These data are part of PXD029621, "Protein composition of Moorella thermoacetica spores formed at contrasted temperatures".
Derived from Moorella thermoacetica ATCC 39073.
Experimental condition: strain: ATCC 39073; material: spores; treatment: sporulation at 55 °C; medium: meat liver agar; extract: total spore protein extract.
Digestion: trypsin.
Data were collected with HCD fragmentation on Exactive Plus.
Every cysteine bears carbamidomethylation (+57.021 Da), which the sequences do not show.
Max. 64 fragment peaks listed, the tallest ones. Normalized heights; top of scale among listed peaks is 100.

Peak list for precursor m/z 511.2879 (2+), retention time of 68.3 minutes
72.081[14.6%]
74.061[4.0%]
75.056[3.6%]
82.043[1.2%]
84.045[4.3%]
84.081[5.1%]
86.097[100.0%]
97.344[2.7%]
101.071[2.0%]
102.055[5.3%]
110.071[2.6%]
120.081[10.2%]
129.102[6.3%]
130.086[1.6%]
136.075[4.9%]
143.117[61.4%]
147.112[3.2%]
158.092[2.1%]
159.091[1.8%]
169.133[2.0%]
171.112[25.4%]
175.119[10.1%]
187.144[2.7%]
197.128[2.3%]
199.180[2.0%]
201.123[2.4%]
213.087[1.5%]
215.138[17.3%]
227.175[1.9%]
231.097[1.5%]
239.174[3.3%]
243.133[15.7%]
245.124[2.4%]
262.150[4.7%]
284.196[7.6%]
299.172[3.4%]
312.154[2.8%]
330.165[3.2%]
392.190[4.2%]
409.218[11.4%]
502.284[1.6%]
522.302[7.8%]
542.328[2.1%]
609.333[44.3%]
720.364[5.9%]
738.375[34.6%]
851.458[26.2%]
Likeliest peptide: GILESIFSR
Confidence in the match: 99%
Molecular formula: C46H76N12O14
Monoisotopic mass: 1020.5604 Da
Matched intensity: 85%
Bonds covered: 7 of 8
Order taken from the database: G1-I2
Fragment matches:
m/z 175.119: y(1)
m/z 262.150: y(2)
m/z 409.218: y(3)
m/z 522.302: y(4)
m/z 609.333: y(5)
m/z 738.375: y(6)
m/z 851.458: y(7)
m/z 171.112: b(2)
m/z 284.196: b(3)
m/z 158.092: y(1)-NH3
m/z 245.124: y(2)-NH3
m/z 392.190: y(3)-NH3
m/z 720.364: y(6)-H2O
m/z 143.117: a(2)
m/z 502.284: precursor-H2O 2+
m/z 199.180: int(IL-CO)
m/z 201.123: int(SI)
m/z 215.138: int(LE-CO)
m/z 227.175: int(IL)
m/z 243.133: int(LE)
m/z 312.154: int(LES-H2O)
m/z 330.165: int(LES)
m/z 84.045: Imm-E-H2O
m/z 86.097: Imm-L/I
m/z 102.055: Imm-E
m/z 120.081: Imm-F